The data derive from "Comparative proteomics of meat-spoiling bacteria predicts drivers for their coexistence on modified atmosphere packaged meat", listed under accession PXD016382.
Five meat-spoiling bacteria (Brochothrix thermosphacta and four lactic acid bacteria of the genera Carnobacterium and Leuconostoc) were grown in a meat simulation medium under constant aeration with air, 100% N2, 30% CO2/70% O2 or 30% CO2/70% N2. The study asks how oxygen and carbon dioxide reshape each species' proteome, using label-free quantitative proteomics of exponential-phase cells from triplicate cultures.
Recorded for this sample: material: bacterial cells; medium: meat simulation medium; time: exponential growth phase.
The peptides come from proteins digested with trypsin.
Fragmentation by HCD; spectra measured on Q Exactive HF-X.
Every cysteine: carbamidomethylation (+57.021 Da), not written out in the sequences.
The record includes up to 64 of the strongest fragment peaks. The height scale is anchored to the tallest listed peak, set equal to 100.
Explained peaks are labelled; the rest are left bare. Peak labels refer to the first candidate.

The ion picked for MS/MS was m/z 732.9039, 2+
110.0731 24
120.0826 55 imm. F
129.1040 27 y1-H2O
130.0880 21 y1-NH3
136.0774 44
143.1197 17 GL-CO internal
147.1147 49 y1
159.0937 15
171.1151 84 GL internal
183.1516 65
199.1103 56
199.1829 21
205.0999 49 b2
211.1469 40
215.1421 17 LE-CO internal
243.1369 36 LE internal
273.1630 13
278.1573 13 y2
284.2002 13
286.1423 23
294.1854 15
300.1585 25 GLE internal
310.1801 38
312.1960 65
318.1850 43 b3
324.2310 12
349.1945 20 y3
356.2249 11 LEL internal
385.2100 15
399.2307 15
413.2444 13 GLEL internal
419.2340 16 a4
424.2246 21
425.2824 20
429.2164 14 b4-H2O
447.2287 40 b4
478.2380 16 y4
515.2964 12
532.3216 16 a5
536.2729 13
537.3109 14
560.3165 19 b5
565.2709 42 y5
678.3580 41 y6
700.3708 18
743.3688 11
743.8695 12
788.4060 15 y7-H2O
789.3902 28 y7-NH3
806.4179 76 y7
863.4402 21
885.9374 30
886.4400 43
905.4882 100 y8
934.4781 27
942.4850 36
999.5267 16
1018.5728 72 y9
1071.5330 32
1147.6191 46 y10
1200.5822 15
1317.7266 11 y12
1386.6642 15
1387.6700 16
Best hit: FGLELVQLSEAMK
Match probability: 99%
Alternative assignments: none close
Elemental formula: C66H109N15O20S | Calculated mass: 1463.7694 Da | Mass error: +16.3 ppm | Bonds covered: 12 of 12 | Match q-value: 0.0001 | Order not shown by the fragments: none
Probable co-eluting peptide: TPILGLDVWEHAYYLNYK, 3+, precursor 732.39. Ions: b2 199.1103, y2 310.1801, b3 312.1960, y3 424.2246, b4 425.2824, y4 537.3109, y5 700.3708, y6 863.4402, y7 934.4781, y8 1071.5330, y9 1200.5822, y10 1386.6642